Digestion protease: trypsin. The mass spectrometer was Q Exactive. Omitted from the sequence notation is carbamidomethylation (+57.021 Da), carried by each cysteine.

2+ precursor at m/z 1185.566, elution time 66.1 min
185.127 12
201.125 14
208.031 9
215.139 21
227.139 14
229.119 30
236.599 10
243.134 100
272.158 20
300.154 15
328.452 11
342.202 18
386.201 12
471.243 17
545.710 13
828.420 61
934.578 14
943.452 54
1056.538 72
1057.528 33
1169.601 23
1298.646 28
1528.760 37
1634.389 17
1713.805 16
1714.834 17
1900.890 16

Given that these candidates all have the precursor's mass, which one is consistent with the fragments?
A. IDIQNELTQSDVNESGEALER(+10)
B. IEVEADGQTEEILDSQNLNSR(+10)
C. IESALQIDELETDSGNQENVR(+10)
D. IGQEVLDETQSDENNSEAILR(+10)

IEVEADGQTEEILDSQNLNSR(+10), labeled B. Ion matches (b and y): 4 for A, 13 for B, 2 for C and 1 for D.

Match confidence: confident, 99%
Peaks accounted for:
m/z 243.134: b2
m/z 1056.538: y9
m/z 828.420: y7
m/z 943.452: b9
m/z 1528.760: y13
m/z 229.119: int(EV)
m/z 1298.646: y11
m/z 1169.601: y10
m/z 215.139: a2
m/z 272.158: y2
m/z 342.202: b3
m/z 471.243: b4
m/z 1713.805: y15
m/z 300.154: int(VEA)
m/z 201.125: int(EV-28)
m/z 185.127: y1
m/z 386.201: y3